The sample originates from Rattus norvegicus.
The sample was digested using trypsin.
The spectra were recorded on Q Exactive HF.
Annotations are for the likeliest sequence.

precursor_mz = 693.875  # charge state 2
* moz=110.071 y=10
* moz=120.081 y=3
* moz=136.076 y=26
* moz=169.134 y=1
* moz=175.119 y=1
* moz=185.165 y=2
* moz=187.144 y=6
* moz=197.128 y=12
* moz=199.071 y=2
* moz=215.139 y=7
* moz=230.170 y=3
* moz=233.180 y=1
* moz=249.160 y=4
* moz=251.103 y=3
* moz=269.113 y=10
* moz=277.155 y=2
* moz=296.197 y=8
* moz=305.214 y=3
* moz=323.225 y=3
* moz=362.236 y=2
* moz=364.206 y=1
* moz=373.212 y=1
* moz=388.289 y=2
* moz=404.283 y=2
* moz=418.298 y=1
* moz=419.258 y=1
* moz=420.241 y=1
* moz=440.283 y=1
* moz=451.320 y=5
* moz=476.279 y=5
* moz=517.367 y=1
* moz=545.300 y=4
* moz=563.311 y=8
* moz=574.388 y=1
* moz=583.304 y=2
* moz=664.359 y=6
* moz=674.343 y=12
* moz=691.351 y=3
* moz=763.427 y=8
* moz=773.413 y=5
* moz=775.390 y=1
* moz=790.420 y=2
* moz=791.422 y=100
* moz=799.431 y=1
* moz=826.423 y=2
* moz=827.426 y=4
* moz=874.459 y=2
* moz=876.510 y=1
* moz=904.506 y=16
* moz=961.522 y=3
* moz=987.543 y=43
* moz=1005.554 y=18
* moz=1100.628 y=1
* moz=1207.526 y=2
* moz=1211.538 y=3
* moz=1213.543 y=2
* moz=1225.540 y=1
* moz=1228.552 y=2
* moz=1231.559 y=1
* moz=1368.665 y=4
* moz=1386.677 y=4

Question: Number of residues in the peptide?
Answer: It has 11 residues.

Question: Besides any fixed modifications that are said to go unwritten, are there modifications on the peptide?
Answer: Affirmative: a TMTpro tag on the N-terminus.

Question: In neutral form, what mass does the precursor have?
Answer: 1385.735 Da, which is the difference m/z − 1.00728 multiplied by 2.

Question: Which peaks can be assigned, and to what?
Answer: y2 (269.11), b1 (362.24), b2 (419.26), b3 (476.28), b4 (563.31), b6 (791.42), b7 (904.51), b8 (1005.55), y2-H2O (251.10), b4-H2O (545.30), b5-H2O (674.34), b6-H2O (773.41), b8-H2O (987.54), b9-H2O (1100.63), a6 (763.43), a7 (876.51), int IT-CO (187.14), int IT-H2O (197.13), int IT (215.14), int IY-CO (249.16), int IY (277.16), imm(Y) (136.08), cleaved tag (305.21)

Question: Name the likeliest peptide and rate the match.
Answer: (tmtpro)-GGGSEVITIYS
Chance of being right: 99%

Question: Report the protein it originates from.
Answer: RCG27287, isoform CRA_a (Slc12a6, A6HP46), residues 1140 to 1150.

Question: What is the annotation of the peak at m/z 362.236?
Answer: The peak at m/z 362.236 comes from b1, that is, the first residue (G), charge 1+.

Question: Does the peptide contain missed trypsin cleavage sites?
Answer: The peptide contains none.